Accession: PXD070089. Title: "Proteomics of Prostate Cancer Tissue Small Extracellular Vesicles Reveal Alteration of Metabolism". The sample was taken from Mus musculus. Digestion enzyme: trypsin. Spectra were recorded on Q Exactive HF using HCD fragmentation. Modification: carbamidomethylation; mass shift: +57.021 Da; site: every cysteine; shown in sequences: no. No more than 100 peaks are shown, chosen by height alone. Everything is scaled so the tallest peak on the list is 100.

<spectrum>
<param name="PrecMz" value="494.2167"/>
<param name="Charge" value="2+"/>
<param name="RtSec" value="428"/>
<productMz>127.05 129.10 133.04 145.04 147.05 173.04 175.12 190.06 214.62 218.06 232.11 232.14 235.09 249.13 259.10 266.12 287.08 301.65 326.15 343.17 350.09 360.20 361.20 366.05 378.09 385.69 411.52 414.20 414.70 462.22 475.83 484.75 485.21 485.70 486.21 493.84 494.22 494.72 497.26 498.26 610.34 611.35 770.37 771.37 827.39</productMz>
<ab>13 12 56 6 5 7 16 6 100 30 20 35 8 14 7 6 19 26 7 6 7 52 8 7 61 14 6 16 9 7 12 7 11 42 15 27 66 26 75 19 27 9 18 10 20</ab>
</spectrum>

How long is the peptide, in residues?
Its length is 8 residues.

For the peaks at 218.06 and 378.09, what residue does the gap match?
The match is cysteine (C) with carbamidomethylation: gap 160.03, residue mass 160.03.

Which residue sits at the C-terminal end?
R, arginine.

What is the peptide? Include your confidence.
CGCLHQGR (prob. 0.99)

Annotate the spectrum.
{"175.12": "y_1", "232.14": "y_2", "360.20": "y_3", "497.26": "y_4", "249.13": "y_4^2", "610.34": "y_5", "770.37": "y_6", "385.69": "y_6^2", "827.39": "y_7", "414.20": "y_7^2", "218.06": "b_2", "378.09": "b_3", "343.17": "y_3-NH3", "133.04": "a_1", "190.06": "a_2", "350.09": "a_3", "485.21": "p-H2O^2", "485.70": "p-NH3^2", "494.22": "p^2", "266.12": "internal HQ", "361.20": "y_3+i", "414.70": "y_7^2+i", "486.21": "p-NH3^2+i", "494.72": "p^2+i", "498.26": "y_4+i", "611.35": "y_5+i", "771.37": "y_6+i"}

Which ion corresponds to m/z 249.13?
That peak, m/z 249.13, is y_4^2: the last 4 residues (HQGR), charge 2+.

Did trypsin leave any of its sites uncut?
There are none.

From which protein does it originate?
Mucin-2 (Fcgbpl1, E9PVG8), residues 1969 to 1976.

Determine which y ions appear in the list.
y1, y2, y3, y4, y5, y6 and y7.